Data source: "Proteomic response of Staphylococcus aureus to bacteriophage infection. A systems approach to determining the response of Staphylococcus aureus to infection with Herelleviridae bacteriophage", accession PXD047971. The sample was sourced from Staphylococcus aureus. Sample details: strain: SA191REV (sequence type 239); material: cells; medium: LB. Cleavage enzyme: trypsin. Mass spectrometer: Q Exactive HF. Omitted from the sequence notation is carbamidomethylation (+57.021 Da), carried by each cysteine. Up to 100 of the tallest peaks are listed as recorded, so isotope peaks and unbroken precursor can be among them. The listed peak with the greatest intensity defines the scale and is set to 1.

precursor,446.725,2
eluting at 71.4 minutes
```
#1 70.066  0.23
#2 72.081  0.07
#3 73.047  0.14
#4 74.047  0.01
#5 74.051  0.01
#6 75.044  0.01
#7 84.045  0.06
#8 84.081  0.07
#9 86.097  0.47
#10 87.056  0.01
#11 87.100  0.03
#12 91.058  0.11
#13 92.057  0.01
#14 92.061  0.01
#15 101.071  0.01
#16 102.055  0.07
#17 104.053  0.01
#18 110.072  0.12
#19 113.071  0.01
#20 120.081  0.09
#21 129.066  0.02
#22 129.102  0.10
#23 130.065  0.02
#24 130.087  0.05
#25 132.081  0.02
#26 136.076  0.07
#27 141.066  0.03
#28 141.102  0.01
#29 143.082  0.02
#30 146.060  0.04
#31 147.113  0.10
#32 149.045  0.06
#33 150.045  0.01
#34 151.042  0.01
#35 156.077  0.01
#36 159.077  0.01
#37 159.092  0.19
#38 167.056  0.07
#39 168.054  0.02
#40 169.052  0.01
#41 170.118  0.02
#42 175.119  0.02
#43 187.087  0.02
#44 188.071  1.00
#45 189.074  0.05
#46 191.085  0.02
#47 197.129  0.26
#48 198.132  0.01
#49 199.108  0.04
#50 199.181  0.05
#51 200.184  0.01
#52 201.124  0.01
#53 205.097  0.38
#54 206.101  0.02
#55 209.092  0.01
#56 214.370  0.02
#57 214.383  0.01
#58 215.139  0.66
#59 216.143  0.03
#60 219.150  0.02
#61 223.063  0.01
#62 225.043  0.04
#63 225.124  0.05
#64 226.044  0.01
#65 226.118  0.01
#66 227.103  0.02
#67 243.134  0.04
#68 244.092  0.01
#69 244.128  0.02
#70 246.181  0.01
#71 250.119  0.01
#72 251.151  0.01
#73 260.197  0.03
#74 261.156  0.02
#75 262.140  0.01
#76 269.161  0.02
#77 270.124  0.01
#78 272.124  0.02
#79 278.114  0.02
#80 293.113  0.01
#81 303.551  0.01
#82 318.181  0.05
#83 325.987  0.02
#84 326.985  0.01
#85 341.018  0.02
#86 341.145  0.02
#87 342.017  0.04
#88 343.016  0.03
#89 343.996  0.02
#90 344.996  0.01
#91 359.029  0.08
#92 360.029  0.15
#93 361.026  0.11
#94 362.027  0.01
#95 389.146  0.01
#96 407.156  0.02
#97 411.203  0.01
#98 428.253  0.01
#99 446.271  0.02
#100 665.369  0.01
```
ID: no reliable match
Neutral mass: 891.435 Da